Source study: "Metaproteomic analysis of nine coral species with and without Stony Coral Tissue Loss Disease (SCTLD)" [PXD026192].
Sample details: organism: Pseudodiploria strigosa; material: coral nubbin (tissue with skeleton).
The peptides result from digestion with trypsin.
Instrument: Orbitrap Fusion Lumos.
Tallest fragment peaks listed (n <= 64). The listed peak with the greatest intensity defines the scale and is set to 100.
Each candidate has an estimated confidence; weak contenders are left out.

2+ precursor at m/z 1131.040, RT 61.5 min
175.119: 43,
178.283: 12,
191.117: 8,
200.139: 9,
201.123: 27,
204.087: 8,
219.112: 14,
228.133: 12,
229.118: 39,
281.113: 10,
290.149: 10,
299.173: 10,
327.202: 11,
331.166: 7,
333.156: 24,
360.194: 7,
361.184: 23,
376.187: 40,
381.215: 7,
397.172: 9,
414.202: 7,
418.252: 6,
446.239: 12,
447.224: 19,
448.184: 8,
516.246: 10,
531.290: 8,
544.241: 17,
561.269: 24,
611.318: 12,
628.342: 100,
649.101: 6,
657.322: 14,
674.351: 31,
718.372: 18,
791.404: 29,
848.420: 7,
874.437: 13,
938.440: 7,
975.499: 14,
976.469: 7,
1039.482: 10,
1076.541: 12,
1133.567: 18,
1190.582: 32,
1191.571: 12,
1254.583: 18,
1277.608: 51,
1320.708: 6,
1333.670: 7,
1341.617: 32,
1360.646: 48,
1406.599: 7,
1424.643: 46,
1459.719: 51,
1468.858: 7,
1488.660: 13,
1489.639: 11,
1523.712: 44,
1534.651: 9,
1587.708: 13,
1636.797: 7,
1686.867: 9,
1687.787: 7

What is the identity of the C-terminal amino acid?
The residue is arginine (R).

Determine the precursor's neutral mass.
The m/z less the proton mass (1.00728), all multiplied by 2, is 2260.065 Da.

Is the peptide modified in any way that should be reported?
Yep: oxidation on M8 and oxidation on M14.

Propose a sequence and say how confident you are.
DLFANIVM[Oxidation]SGGTTM[Oxidation]YPGIADR (99%)

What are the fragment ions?
175.12 [y1+]; 191.12 [internal-FA-CO]; 200.14 [internal-NI-CO]; 201.12 [a2+]; 219.11 [internal-FA]; 228.13 [internal-NI]; 229.12 [b2+]; 290.15 [y2+]; 299.17 [internal-ANI]; 327.20 [internal-NIV]; 333.16 [internal-FAN]; 360.19 [internal-IVM[Oxidation]]; 361.18 [y3+]; 376.19 [b3+]; 446.24 [internal-LFAN]; 447.22 [b4+]; 531.29 [y5+]; 544.24 [b5-NH3+]; 561.27 [b5+]; 611.32 [y6-NH3+]; 628.34 [y6+]; 657.32 [b6-NH3+]; 674.35 [b6+]; 791.40 [y7+]; 874.44 [y8-CH4SO+]; 938.44 [y8+]; 1039.48 [y9+]; 1076.54 [y10-CH4SO+]; 1133.57 [y11-CH4SO+]; 1190.58 [y12-CH4SO+]; 1254.58 [y12+]; 1277.61 [y13-CH4SO+]; 1341.62 [y13+]; 1424.64 [y14-CH4SO+]; 1488.66 [y14+]; 1523.71 [y15-CH4SO+]; 1587.71 [y15+]; 1636.80 [y16-CH4SO+]